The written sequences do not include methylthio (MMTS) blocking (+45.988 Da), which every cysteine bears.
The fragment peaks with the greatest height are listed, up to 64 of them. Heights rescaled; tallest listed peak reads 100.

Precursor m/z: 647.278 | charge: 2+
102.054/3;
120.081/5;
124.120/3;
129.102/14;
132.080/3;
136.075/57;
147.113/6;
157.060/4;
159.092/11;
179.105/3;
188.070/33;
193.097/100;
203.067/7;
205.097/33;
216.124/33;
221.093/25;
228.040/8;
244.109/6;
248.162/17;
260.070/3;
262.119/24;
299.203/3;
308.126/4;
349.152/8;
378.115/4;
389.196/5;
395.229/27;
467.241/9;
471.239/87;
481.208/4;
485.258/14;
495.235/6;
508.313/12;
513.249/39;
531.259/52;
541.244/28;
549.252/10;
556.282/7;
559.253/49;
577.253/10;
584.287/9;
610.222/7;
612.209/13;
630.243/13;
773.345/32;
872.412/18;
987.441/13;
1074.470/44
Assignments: 147.113 = y1; 248.162 = y2; 395.229 = y3; 508.313 = y4; 221.093 = b2; 308.126 = b3; 129.102 = y1-H2O; 193.097 = a2; 378.115 = internal CDI; 120.081 = imm(F); 136.075 = imm(Y)
Leading candidate: GYSDVCDIFTK
Probability: 99%
Chemical formula: C56H84N12O19S2
Theoretical neutral mass: 1292.5417 Da
Share of listed intensity explained: 29%
Organism: Saccharomyces cerevisiae
Observed mass: 1292.541 Da
Residues the ladder does not order: G1-Y2, D4-D7

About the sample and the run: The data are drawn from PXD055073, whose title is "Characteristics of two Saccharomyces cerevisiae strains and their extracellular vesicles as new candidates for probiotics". Sample species: Saccharomyces cerevisiae. The sample: material: extracellular vesicles. Digestion was done with trypsin. The instrument was Q Exactive.